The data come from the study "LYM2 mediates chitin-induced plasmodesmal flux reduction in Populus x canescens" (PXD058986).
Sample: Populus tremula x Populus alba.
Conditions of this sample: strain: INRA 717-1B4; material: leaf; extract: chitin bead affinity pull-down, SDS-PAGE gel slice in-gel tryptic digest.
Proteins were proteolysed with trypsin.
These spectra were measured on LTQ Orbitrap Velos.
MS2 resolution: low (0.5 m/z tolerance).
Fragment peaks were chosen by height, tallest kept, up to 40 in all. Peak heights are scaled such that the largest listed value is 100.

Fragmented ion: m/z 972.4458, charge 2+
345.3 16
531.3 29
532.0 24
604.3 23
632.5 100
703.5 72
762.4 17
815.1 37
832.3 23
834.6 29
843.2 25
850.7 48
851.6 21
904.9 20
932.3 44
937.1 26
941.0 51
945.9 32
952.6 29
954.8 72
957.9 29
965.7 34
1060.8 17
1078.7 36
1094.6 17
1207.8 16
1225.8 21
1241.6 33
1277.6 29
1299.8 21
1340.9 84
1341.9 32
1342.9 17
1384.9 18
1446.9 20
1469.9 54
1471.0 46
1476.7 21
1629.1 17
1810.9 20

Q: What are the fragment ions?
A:
632.5  y6
1340.9  y12
703.5  y7
1469.9  y13
850.7  y8
1471.0  y13 isotope
1078.7  y10
965.7  y9
1241.6  b11
1341.9  y12 isotope
531.3  y5
843.2  y16^2
604.3  b6
851.6  y8 isotope
1225.8  y11
1094.6  b10
1060.8  y10-H2O
345.3  y3
1207.8  y11-H2O

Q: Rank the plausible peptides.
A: C[Carbamidomethyl]VGSAEDM[Oxidation]IDFATSVLGR, 99%